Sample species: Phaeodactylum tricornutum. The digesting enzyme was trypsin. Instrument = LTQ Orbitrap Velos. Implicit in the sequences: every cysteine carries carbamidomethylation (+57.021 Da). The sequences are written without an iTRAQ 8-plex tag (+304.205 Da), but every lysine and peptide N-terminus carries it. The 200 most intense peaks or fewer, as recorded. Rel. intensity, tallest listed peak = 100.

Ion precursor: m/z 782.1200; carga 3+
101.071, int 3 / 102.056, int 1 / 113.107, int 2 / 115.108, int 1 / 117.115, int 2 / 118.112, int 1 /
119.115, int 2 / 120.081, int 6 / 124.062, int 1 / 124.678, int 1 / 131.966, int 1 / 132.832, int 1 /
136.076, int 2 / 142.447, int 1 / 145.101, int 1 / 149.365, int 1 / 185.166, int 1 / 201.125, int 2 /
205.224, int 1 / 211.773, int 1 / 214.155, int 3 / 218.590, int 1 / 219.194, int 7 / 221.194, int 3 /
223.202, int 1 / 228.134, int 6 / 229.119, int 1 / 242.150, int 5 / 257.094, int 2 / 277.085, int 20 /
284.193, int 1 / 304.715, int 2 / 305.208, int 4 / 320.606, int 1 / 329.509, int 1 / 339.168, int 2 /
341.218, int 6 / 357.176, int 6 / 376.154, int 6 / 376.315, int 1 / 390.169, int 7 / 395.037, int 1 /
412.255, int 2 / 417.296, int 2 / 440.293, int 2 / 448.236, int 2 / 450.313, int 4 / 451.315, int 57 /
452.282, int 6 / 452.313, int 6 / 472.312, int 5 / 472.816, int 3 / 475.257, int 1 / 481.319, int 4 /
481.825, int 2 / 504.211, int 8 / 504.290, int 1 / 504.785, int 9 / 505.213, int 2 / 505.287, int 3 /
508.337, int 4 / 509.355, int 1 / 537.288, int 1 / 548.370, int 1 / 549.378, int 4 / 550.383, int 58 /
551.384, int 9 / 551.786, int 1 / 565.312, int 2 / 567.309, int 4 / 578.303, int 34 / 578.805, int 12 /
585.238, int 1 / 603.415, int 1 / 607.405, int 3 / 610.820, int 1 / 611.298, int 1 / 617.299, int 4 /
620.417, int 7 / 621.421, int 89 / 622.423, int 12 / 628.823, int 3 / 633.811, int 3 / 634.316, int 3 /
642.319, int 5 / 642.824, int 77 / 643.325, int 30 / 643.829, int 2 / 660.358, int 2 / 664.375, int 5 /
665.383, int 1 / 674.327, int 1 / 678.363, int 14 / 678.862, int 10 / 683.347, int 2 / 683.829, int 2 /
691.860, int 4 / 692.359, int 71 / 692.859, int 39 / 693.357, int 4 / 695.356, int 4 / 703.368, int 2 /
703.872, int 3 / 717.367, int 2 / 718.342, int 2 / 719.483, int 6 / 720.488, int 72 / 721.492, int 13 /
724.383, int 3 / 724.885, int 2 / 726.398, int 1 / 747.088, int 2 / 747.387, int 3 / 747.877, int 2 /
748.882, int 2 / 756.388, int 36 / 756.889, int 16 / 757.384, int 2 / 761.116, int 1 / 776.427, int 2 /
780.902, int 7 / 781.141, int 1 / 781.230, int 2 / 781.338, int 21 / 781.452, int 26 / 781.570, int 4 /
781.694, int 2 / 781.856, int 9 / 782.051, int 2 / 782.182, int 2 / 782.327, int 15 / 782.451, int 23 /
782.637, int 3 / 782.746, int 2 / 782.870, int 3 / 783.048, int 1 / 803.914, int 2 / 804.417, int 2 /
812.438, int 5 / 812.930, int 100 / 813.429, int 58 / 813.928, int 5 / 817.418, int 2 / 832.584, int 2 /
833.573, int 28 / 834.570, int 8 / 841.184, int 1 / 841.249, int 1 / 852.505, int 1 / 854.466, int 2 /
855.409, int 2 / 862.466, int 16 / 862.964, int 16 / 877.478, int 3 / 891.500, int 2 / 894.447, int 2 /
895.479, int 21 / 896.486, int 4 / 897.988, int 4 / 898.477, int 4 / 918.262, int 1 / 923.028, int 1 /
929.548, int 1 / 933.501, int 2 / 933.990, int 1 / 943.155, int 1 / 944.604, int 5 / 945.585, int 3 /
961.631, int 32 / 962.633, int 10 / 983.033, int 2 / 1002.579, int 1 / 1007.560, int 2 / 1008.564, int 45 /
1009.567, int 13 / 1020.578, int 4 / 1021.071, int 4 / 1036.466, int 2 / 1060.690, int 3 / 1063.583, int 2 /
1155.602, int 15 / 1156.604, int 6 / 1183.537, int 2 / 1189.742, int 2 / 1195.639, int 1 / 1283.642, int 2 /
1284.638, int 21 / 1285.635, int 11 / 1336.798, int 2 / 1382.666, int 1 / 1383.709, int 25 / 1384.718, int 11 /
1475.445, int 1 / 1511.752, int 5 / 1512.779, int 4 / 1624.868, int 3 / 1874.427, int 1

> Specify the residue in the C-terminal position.
That is lysine (K).

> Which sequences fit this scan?
  FDQSLIM[Oxidation]EVQLVAVK (99%)

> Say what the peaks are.
451.315 is y1, 550.383 is y2, 621.421 is y3, 720.488 is y4, 833.573 is y5, 417.296 is y5^2, 961.631 is y6, 481.319 is y6^2, 1060.690 is y7, 1189.742 is y8, 1336.798 is y9, 452.282 is b1, 567.309 is b2, 695.356 is b3, 895.479 is b5, 1008.564 is b6, 1155.602 is b7, 1284.638 is b8, 1383.709 is b9, 1511.752 is b10, 1624.868 is b11, 603.415 is y3-H2O, 944.604 is y6-NH3, 877.478 is b5-H2O, 776.427 is prec-NH3^3, 214.155 is int(QL-CO), 228.134 is int(VQ), 229.119 is int(EV), 242.150 is int(QL), 277.085 is int(M[Oxidation]E), 339.168 is int(EVQ-H2O), 341.218 is int(VQL), 357.176 is int(EVQ), 376.154 is int(M[Oxidation]EV), 390.169 is int(IM[Oxidation]E), 412.255 is int(QLVA), 504.211 is int(M[Oxidation]EVQ), 101.071 is imm Q, 102.056 is imm E, 113.107 is reporter, 115.108 is reporter, 117.115 is reporter, 118.112 is reporter, 119.115 is reporter, 481.825 is y6^2 13C, 505.213 is int(M[Oxidation]EVQ) 13C, 551.384 is y2 13C, 622.423 is y3 13C, 721.492 is y4 13C, 834.570 is y5 13C, 896.486 is b5 13C, 962.633 is y6 13C, 1009.567 is b6 13C, 1156.604 is b7 13C, 1285.635 is b8 13C, 1384.718 is b9 13C